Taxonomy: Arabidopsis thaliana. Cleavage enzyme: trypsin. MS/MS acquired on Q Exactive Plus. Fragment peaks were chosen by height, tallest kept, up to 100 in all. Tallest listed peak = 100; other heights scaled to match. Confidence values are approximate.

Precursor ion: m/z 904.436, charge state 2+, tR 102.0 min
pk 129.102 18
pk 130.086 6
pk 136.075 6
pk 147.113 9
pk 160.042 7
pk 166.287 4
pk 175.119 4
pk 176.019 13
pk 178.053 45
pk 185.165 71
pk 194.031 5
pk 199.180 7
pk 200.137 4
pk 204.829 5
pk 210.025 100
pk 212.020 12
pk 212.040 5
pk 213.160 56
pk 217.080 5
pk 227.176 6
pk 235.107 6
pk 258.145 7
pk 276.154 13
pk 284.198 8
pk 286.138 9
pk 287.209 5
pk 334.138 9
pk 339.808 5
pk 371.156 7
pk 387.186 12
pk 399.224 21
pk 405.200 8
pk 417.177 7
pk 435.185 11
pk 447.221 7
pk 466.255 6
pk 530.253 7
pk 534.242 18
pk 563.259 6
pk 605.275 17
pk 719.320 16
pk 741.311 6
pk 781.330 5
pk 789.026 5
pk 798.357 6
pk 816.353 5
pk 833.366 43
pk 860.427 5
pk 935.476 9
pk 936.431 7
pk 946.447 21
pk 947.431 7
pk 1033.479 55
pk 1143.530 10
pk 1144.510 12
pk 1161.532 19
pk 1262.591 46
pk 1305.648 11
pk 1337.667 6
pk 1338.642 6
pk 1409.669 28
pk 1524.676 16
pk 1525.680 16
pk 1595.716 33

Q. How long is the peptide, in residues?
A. Its length is 16 residues.

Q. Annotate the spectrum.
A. y1-H2O 129.102 | y1-NH3 130.086 | y1 147.113 | a2 185.165 | b2 213.160 | y2-H2O 258.145 | y2 276.154 | b3 284.198 | int. VAD 286.138 | int. ADF 334.138 | y3-H2O 387.186 | b4 399.224 | y3 405.200 | int. ADFT 435.185 | y4 534.242 | y5 605.275 | y6 719.320 | y14^2+ 798.357 | y7 833.366 | y8 946.447 | y9 1033.479 | y10-H2O 1143.530 | y10-NH3 1144.510 | y10 1161.532 | y11 1262.591 | y12 1409.669 | y13 1524.676 | y13 isotope 1525.680 | y14 1595.716

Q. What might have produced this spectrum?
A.
  LVADFTQSLNNAEEEK [secure]

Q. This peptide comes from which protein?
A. COP1-interactive protein 1 (CIP1, F4JZY1), residues 362 to 377; the same sequence is also encoded elsewhere (other genes: 4).